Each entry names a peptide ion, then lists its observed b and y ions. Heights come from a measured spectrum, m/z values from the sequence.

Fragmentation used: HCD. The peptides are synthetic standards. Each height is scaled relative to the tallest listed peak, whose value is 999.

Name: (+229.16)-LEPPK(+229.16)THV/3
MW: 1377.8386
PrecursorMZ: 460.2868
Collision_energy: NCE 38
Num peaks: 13
255.145 340 y(2)
343.254 280 b(1)
356.193 80 y(3)
405.755 60 y(5)++
454.282 250 y(6)++
472.297 989 b(2)
512.334 999 b(5)++
562.858 689 b(6)++
569.350 120 b(3)
631.387 40 b(7)++
713.451 30 y(4)
810.503 50 y(5)
907.556 30 y(6)

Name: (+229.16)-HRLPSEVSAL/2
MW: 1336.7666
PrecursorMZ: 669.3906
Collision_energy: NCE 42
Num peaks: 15
132.102 210 y(1)
203.139 140 y(2)
367.229 110 b(1)
410.753 120 b(5)++
475.274 999 b(6)++
523.330 120 b(2)
524.809 240 b(7)++
568.325 300 b(8)++
603.843 70 b(9)++
636.414 30 b(3)
820.499 30 b(5)
949.542 290 b(6)
971.552 60 y(9)
1048.610 40 b(7)
1135.642 30 b(8)

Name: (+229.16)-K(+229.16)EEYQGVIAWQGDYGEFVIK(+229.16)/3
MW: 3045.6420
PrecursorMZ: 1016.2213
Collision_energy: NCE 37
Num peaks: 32
358.739 30 b(2)++
376.276 420 y(1)
423.260 80 b(3)++
489.360 420 y(2)
504.792 60 b(4)++
568.821 250 b(5)++
587.428 50 b(1)
588.428 200 y(3)
597.332 929 b(6)++
646.866 999 b(7)++
692.869 20 y(10)++
703.408 589 b(8)++
716.471 30 b(2)
735.497 180 y(4)
738.927 410 b(9)++
831.966 30 b(10)++
845.513 60 b(3)
864.539 60 y(5)
895.996 20 b(11)++
921.561 180 y(6)
982.020 40 b(13)++
1008.577 50 b(4)
1084.624 110 y(7)
1136.635 70 b(5)
1193.657 90 b(6)
1199.651 40 y(8)
1256.672 140 y(9)
1292.725 90 b(7)
1384.731 30 y(10)
1405.809 60 b(8)
1476.846 50 b(9)
1570.810 20 y(11)

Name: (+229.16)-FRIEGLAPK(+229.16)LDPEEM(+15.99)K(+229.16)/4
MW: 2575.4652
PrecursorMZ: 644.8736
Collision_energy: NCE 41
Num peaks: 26
267.173 50 b(2)++
376.276 90 y(1)
377.239 10 b(1)
388.237 60 b(4)++
416.748 40 b(5)++
439.728 10 y(5)++
473.290 50 b(6)++
490.978 40 b(9)+++
508.808 80 b(7)++
523.311 10 y(2)
528.673 50 b(10)+++
533.340 10 b(2)
557.335 20 b(8)++
567.015 999 b(11)+++
642.380 20 b(13)+++
652.354 20 y(3)
685.394 10 b(14)+++
735.964 40 b(9)++
775.466 20 b(4)
792.505 10 b(10)++
816.458 50 y(10)++
832.488 10 b(5)
850.019 100 b(11)++
878.449 50 y(5)
945.572 30 b(6)
1016.609 50 b(7)

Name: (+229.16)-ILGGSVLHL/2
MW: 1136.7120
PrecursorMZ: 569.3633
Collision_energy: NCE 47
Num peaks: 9
269.161 410 y(2)
343.254 529 b(1)
382.245 20 y(3)
456.338 280 b(2)
513.360 140 b(3)
570.381 340 b(4)
657.413 999 b(5)
756.482 200 b(6)
869.566 30 b(7)

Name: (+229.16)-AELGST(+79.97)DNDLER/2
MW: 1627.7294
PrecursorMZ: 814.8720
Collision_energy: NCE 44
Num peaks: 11
175.119 999 y(1)
301.207 549 b(1)
304.162 140 y(2)
417.246 909 y(3)
430.250 859 b(2)
532.273 70 y(4)
543.334 330 b(3)
600.355 549 b(4)
646.315 470 y(5)
687.387 80 b(5)
761.342 70 y(6)

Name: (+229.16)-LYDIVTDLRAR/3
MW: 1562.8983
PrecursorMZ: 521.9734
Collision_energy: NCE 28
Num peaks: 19
175.119 50 y(1)
246.156 20 y(2)
258.174 999 y(4)++
315.688 20 y(5)++
343.254 30 b(1)
366.212 20 y(6)++
415.746 20 y(7)++
472.288 390 y(8)++
506.318 30 b(2)
515.341 20 y(4)
611.333 20 y(10)++
621.345 250 b(3)
630.368 10 y(5)
659.882 20 b(9)++
695.401 20 b(10)++
731.416 30 y(6)
734.429 90 b(4)
833.497 20 b(5)
1049.572 110 b(7)

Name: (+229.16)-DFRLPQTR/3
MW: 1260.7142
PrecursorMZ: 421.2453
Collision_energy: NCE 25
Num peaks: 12
175.119 30 y(1)
251.143 30 y(4)++
324.687 60 b(3)++
345.197 480 b(1)
381.229 20 b(4)++
404.225 10 y(3)
459.269 999 y(7)++
492.266 10 b(2)
493.785 30 b(6)++
501.278 90 y(4)
544.309 30 b(7)++
614.362 40 y(5)

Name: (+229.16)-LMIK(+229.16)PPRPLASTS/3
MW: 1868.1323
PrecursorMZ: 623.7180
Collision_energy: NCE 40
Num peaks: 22
104.052 20 imm(M)
106.050 100 y(1)
207.098 160 y(2)
343.254 430 b(1)
472.822 999 b(4)++
474.295 380 b(2)
521.348 60 b(5)++
569.875 80 b(6)++
575.304 50 y(6)
587.379 250 b(3)
641.888 110 y(10)++
647.925 60 b(7)++
696.452 30 b(8)++
698.430 100 y(11)++
752.994 40 b(9)++
763.950 210 y(12)++
788.512 160 b(10)++
828.457 70 y(8)
832.028 40 b(11)++
925.510 539 y(9)
944.637 60 b(4)
1282.768 40 y(10)

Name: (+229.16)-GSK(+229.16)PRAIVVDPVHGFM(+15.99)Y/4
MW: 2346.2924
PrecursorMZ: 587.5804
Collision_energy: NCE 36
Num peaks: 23
182.081 60 y(1)
328.883 30 b(5)+++
329.117 90 y(2)
352.562 10 b(6)+++
366.244 30 b(3)++
390.257 20 b(7)+++
423.280 50 b(8)+++
456.303 40 b(9)+++
476.185 10 y(3)
492.821 10 b(5)++
494.645 999 b(10)+++
526.996 440 b(11)+++
560.019 250 b(12)+++
584.882 20 b(7)++
605.705 40 b(13)+++
624.712 50 b(14)+++
634.416 40 b(8)++
670.265 20 y(5)
683.950 40 b(9)++
741.464 539 b(10)++
789.990 120 b(11)++
839.524 130 b(12)++
866.387 20 y(7)

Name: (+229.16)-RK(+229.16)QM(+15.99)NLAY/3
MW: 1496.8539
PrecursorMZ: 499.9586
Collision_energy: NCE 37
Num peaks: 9
182.081 999 y(1)
253.118 288 y(2)
372.268 115 b(2)++
386.271 58 b(1)
436.298 77 b(3)++
509.815 58 b(4)++
566.837 596 b(5)++
623.379 269 b(6)++
658.897 115 b(7)++